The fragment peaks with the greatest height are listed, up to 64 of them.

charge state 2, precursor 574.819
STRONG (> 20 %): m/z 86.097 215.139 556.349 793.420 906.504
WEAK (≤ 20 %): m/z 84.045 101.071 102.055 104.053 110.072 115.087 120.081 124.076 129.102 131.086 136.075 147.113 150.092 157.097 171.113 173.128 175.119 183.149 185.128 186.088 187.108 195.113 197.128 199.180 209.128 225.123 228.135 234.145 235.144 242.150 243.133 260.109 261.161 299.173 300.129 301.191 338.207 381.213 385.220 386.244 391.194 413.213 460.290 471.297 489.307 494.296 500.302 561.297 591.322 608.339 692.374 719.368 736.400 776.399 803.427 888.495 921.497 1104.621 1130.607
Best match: EILGQNLFSK - 0.99
Modified residues: none
Calculated monoisotopic mass: 1147.6237 Da
Share of listed intensity explained: 63%
Bond coverage: 8 of 9
Organism: Rattus norvegicus
Neutral mass: 1147.623 Da
Order not fixed by the main ion series: E1-I2
Peak identities: 84.045 = Imm-E-H2O, 86.097 = Imm-L/I, 101.071 = Imm-Q, 102.055 = a1, 120.081 = Imm-F, 129.102 = y1-H2O, 147.113 = y1, 171.113 = internal LG, 186.088 = internal GQ, 215.139 = a2, 225.123 = b2-H2O, 228.135 = internal NL, 234.145 = y2, 243.133 = b2, 261.161 = internal LF, 299.173 = internal LGQ, 300.129 = internal GQN, 338.207 = b3-H2O, 381.213 = y3, 413.213 = internal LGQN, 494.296 = y4, 608.339 = y5, 719.368 = y6-NH3, 736.400 = y6, 776.399 = y7-NH3, 793.420 = y7, 888.495 = y8-H2O, 906.504 = y8

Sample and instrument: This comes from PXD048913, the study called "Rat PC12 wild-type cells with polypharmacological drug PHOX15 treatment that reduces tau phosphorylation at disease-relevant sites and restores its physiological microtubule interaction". Derived from Rattus norvegicus. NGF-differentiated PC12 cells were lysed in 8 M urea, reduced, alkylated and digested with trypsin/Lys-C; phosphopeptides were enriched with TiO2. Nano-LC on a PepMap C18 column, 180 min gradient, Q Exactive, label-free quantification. The proteins underwent trypsin digestion. The data come from Q Exactive.